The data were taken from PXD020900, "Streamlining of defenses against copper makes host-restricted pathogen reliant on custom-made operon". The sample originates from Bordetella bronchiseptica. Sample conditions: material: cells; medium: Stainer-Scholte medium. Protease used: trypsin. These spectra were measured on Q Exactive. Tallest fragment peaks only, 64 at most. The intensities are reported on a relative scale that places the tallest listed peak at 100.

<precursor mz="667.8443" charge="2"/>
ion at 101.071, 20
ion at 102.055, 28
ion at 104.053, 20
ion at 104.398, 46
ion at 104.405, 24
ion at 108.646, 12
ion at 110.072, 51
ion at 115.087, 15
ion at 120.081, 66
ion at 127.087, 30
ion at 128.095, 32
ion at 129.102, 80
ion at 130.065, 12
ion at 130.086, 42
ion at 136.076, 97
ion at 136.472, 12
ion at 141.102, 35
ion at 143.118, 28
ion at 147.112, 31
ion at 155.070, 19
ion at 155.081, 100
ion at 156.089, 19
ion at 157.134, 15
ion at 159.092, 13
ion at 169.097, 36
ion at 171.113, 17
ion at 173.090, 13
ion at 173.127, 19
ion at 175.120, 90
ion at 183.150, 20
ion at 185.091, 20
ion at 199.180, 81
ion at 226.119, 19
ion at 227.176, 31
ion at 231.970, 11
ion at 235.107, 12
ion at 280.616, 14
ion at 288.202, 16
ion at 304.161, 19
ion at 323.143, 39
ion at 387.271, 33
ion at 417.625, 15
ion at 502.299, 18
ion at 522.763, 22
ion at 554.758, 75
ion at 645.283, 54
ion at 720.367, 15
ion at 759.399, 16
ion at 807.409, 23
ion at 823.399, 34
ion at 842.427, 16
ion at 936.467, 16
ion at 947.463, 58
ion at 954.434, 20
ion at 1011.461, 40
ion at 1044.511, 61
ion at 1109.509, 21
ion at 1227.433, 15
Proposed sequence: LLPGM(+15.99)SSMDVLR (75%); LLPGMSSM(+15.99)DVLR (20%)
Ions assigned, taking the likeliest candidate: 104.053 [imm M]; 175.120 [y1]; 199.180 [a2]; 227.176 [b2]; 288.202 [y2]; 387.271 [y3]; 502.299 [y4]; 522.763 [y10-CH4SO^2]; 554.758 [y10^2]; 720.367 [y6]; 807.409 [y7]; 947.463 [y9-CH4SO]; 954.434 [y8]; 1011.461 [y9]; 1044.511 [y10-CH4SO]